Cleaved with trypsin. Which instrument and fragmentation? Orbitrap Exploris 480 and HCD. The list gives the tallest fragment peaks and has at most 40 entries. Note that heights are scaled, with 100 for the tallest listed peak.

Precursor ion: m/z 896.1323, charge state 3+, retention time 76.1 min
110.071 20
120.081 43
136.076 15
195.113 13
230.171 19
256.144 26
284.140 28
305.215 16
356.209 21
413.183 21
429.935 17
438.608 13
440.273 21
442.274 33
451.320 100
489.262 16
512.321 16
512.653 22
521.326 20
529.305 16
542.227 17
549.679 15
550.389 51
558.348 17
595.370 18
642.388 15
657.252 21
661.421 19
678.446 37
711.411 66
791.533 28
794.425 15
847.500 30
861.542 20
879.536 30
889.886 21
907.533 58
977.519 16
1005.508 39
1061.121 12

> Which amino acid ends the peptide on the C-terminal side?
K (lysine).

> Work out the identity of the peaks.
110.071 is Imm-H | 120.081 is Imm-F | 256.144 is int. PW-CO | 284.140 is int. PW | 305.215 is cleaved tag | 356.209 is b4-H3PO4^2+ | 413.183 is int. PWE | 442.274 is b1 | 451.320 is y1 | 529.305 is b2 | 542.227 is int. PWEE | 550.389 is y2 | 642.388 is b3 | 657.252 is int. PWEED | 661.421 is y3-NH3 | 678.446 is y3 | 711.411 is b4-H3PO4 | 791.533 is y4 | 907.533 is b6-H3PO4 | 977.519 is a6 | 1005.508 is b6

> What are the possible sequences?
(tmtpro)-HSLS(ph)PVPWEEDSFLQVK(tmtpro) (confident)

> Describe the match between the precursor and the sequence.
That is an error of +1.9 ppm, since the calculated m/z is 896.1306.

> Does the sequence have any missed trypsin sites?
Count: 0.